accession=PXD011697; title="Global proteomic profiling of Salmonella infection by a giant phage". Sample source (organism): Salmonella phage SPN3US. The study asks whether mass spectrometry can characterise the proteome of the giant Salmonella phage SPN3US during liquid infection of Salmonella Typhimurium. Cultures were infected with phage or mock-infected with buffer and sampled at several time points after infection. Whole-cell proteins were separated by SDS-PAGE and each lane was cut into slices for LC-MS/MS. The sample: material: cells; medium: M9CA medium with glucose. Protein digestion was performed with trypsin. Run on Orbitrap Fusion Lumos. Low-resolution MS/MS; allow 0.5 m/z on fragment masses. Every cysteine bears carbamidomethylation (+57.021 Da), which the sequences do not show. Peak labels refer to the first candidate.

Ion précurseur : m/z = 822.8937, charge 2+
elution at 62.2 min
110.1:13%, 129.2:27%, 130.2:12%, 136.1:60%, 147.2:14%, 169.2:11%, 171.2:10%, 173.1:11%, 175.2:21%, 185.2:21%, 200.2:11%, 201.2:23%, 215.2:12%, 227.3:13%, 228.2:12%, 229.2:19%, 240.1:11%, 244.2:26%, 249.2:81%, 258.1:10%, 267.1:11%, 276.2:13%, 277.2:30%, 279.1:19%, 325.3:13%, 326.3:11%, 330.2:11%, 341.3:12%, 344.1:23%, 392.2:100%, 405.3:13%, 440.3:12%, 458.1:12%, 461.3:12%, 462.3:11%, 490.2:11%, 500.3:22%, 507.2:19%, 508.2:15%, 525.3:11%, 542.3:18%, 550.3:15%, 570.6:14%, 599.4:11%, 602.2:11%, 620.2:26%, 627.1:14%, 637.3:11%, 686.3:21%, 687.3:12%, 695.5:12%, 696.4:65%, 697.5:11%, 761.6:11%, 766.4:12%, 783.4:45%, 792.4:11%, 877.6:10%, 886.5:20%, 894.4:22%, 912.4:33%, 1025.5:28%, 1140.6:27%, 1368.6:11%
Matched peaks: 147.2: y1 | 276.2: y2 | 405.3: y3 | 542.3: y4 | 599.4: y5 | 696.4: y6 | 783.4: y7 | 912.4: y8 | 1025.5: y9 | 1140.6: y10 | 1368.6: y12 | 277.2: b2 | 392.2: b3 | 620.2: b5 | 129.2: y1-H2O | 258.1: y2-H2O | 894.4: y8-H2O | 249.2: a2 | 766.4: y7-NH3 or y13 2+ | 110.1: H immonium | 136.1: Y immonium | 697.5: y6 isotope
Possible peptides:
#1 LYDLDIESPGHEQ(+0.98)K (99%)
Theoretical neutral mass: 1643.7679 Da
Matched intensity: 53%
Backbone bonds with an ion: 12 of 13